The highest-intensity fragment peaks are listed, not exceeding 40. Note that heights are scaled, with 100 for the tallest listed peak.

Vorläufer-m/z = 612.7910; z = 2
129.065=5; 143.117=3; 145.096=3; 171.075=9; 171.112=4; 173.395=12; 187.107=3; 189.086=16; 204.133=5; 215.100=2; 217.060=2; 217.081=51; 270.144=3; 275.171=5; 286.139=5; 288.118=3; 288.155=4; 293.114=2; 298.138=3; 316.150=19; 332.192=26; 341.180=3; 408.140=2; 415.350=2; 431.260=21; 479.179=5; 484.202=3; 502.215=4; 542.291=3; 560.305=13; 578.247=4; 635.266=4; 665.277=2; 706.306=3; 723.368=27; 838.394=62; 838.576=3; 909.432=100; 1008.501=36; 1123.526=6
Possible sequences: {"TDVADYEVGAGK": "secure"}
Mods: none
Chemical formula: C52H81N13O21
Calculated mass: 1223.5670 Da
Precursor error: +0.4 ppm
Intensity explained: 89%
Backbone bonds with an ion: 10 of 11
Neutral mass: 1223.567 Da
Identified fragments: {"y9": 909.43, "y8": 838.39, "b2": 217.08, "y10": 1008.50, "y7": 723.37, "y4": 332.19, "y5": 431.26, "b3": 316.15, "a2": 189.09, "y6": 560.31, "y11": 1123.53, "y3": 275.17, "GA internal": 129.07, "y2": 204.13, "DVA internal": 286.14, "ADYE internal": 479.18, "b5": 502.22, "a3": 288.16, "VA internal": 171.11, "b3-H2O": 298.14, "VA-CO internal": 143.12, "y6-H2O": 542.29, "b5-H2O": 484.20, "y2-NH3": 187.11, "DYE internal": 408.14, "YE internal": 293.11, "b6": 665.28}

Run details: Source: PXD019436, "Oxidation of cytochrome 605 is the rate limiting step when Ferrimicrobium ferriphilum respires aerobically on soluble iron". Sample from Ferrimicrobium acidiphilum DSM 19497. Experimental condition: run type: fraction series; strain: DSM 19497; material: cells; fraction: basic reverse phase fraction 02. The peptides come from proteins digested with trypsin. Measured on Orbitrap Fusion (HCD).